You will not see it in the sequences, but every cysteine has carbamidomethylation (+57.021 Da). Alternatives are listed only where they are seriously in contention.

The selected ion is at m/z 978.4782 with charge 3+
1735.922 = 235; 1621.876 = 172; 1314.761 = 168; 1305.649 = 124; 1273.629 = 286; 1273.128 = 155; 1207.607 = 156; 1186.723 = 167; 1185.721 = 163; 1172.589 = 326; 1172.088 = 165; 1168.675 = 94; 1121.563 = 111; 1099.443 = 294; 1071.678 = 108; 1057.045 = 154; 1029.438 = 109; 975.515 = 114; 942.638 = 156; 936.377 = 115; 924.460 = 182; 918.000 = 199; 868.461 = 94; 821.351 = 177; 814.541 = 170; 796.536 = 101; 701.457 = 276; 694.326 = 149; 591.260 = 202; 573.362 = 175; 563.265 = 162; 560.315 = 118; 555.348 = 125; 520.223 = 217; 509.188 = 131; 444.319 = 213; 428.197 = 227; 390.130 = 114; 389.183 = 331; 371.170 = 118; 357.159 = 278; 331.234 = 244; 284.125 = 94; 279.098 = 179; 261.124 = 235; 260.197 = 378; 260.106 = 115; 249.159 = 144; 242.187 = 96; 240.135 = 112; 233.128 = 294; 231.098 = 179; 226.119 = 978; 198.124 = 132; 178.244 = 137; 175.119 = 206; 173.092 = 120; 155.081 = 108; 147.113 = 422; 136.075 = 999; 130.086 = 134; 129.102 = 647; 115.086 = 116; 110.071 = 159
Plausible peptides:
- YPQMATEYDVNGSYENEKIKELALK (confidence 0.99)
Chemical formula: C130H201N31O44S; Calculated mass: 2932.4164 Da; Bond coverage: 21 of 24; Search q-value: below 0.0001; Order not fixed by the main ion series: Y1-P2, G12-Y14
Peak labels:
1735.922 = 235 [y15]; 1621.876 = 172 [y14]; 1314.761 = 168 [y11]; 1305.649 = 124 [n/a]; 1273.629 = 286 [y22++ isotope]; 1273.128 = 155 [y22++]; 1207.607 = 156 [y21++]; 1186.723 = 167 [y10 isotope]; 1185.721 = 163 [y10]; 1172.589 = 326 [y20++ isotope]; 1172.088 = 165 [y20++]; 1168.675 = 94 [n/a]; 1121.563 = 111 [y19++]; 1099.443 = 294 [b9]; 1071.678 = 108 [y9]; 1057.045 = 154 [y18++]; 1029.438 = 109 [n/a]; 975.515 = 114 [y17++]; 942.638 = 156 [y8]; 936.377 = 115 [n/a]; 924.460 = 182 [n/a]; 918.000 = 199 [y16++]; 868.461 = 94 [y15++]; 821.351 = 177 [b7]; 814.541 = 170 [y7]; 796.536 = 101 [y7-H2O]; 701.457 = 276 [y6]; 694.326 = 149 [n/a]; 591.260 = 202 [b5]; 573.362 = 175 [y5]; 563.265 = 162 [a5]; 560.315 = 118 [n/a]; 555.348 = 125 [y5-H2O]; 520.223 = 217 [b4]; 509.188 = 131 [int. TEYD]; 444.319 = 213 [y4]; 428.197 = 227 [int. PQMA]; 390.130 = 114 [n/a]; 389.183 = 331 [b3]; 371.170 = 118 [b3-H2O]; 357.159 = 278 [int. PQM]; 331.234 = 244 [y3]; 284.125 = 94 [n/a]; 279.098 = 179 [int. YD]; 261.124 = 235 [b2]; 260.197 = 378 [y2]; 260.106 = 115 [int. QM]; 249.159 = 144 [n/a]; 242.187 = 96 [y2-H2O]; 240.135 = 112 [n/a]; 233.128 = 294 [a2]; 231.098 = 179 [int. TE]; 226.119 = 978 [int. PQ]; 198.124 = 132 [int. PQ-CO]; 178.244 = 137 [n/a]; 175.119 = 206 [n/a]; 173.092 = 120 [int. AT]; 155.081 = 108 [int. AT-H2O]; 147.113 = 422 [y1]; 136.075 = 999 [Y immonium]; 130.086 = 134 [y1-NH3]; 129.102 = 647 [y1-H2O]; 115.086 = 116 [n/a]; 110.071 = 159 [n/a]

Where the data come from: Taxon: Prevotella intermedia ATCC 25611 = DSM 20706. Conditions of this sample: strain: ATCC 25611; medium: brain-heart infusion and tryptic soy broth with hemin, vitamin K and cysteine; time: 24 h growth. Digestion was done with trypsin. For these measurements the instrument was Orbitrap Fusion Lumos.